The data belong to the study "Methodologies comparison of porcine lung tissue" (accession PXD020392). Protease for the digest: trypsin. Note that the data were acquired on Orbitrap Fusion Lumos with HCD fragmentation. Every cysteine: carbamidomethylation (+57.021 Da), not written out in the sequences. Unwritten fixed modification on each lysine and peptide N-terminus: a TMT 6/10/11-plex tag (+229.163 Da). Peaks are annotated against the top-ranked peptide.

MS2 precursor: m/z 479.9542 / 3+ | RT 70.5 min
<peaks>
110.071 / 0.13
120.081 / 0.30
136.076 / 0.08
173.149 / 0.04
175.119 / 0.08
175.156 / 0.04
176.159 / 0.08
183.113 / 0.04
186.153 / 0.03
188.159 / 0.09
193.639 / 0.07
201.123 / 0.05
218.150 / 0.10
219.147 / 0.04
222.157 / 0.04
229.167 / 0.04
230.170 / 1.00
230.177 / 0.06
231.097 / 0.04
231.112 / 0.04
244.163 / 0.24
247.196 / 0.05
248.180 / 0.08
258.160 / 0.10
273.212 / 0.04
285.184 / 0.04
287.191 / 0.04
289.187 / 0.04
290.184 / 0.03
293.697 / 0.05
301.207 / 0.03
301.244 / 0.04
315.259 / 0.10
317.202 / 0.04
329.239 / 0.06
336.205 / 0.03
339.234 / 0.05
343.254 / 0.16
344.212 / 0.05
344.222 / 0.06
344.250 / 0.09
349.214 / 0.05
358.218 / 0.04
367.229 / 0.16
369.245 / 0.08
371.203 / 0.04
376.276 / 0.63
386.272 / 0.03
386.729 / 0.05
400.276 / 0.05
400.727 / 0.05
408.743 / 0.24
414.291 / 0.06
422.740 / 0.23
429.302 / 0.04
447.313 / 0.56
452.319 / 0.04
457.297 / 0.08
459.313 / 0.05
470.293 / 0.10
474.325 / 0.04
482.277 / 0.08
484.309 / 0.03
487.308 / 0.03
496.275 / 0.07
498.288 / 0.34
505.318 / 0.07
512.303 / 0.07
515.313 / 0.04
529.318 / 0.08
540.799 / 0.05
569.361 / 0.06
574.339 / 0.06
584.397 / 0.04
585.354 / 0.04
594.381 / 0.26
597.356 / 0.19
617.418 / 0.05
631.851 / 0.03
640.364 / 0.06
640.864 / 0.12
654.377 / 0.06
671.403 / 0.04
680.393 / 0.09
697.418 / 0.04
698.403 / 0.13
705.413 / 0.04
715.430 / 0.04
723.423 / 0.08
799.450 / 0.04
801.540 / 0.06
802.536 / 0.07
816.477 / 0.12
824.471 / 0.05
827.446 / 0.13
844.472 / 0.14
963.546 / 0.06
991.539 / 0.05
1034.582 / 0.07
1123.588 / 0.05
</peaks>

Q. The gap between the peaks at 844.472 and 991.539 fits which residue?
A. The spacing comes out at 147.067. That corresponds to phenylalanine (F), residue mass 147.068.

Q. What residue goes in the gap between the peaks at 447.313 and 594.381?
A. The residue matching the gap of 147.068 is phenylalanine (F), residue mass 147.068.

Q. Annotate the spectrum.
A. 376.28 [y1 +K] | 447.31 [y2 +A] | 594.38 [y3 +F] | 723.42 [y4 +E] | 824.47 [y5 +T] | 386.27 [b1 +R] | 193.64 [b1++] | 515.31 [b2 +E] | 258.16 [b2++] | 715.43 [b4 +VT] | 358.22 [b4++] | 844.47 [b5 +E] | 422.74 [b5++] | 991.54 [b6 +F] | 496.28 [b6++] | 429.30 [y2-H2O] | 705.41 [y4-H2O] | 498.29 [b2-NH3] | 597.36 [b3-NH3] | 697.42 [b4-H2O] | 698.40 [b4-NH3] | 349.21 [b4-H2O++] | 827.45 [b5-NH3] | 816.48 [a5] | 963.55 [a6] | 120.08 [immonium F] | 230.17 [intact tag]

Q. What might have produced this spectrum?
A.
1. REVTEFAK [confident]

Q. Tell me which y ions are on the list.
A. y1, y2, y3, y4 and y5.

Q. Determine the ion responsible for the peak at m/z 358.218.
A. m/z 358.218 is due to b4++, that is, the first 4 residues (REVT), charge 2+.

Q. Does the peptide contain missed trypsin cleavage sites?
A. n = 1; after R1.

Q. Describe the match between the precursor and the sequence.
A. Computed m/z 479.9537, giving +1.0 ppm error.